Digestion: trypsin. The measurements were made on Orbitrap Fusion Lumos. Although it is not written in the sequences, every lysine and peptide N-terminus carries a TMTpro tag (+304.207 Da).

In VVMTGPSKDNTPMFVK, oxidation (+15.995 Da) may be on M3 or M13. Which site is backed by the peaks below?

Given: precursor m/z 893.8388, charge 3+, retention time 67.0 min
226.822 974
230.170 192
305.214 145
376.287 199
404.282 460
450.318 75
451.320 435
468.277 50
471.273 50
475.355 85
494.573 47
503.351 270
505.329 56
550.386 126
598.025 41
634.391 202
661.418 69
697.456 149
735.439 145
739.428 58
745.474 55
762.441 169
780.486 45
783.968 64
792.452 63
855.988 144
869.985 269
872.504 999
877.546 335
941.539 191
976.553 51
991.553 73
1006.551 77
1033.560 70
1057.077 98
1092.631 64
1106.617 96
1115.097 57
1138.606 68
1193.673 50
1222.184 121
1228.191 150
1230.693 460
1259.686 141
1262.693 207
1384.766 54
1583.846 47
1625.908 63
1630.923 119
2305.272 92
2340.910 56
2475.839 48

With the modification on M13 there is a fit to b3+ at 634.391, b11++ at 869.985 and y5+ at 941.539; with it on M3 there is not. Position of the modification: M13. Written out: VVMTGPSKDNTPM(ox)FVK.

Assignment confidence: secure
Fragment assignments: 451.32 is y1+ +K; 550.39 is y2+ +V; 697.46 is y3+ +F; 941.54 is y5+ +PM(ox); 471.27 is y5++; 1138.61 is y15++; 404.28 is b1+ +V; 503.35 is b2+ +V; 634.39 is b3+ +M; 735.44 is b4+ +T; 792.45 is b5+ +G; 976.55 is b7+ +PS; 762.44 is b9++ +KD; 869.99 is b11++ +NT; 1115.10 is b15++; 877.55 is y5-CH4SO+; 1092.63 is y7-CH4SO+; 1106.62 is y15-CH4SO++; 376.29 is a1+; 475.36 is a2+; 872.50 is precursor-CH4SO+++; 305.21 is intact tag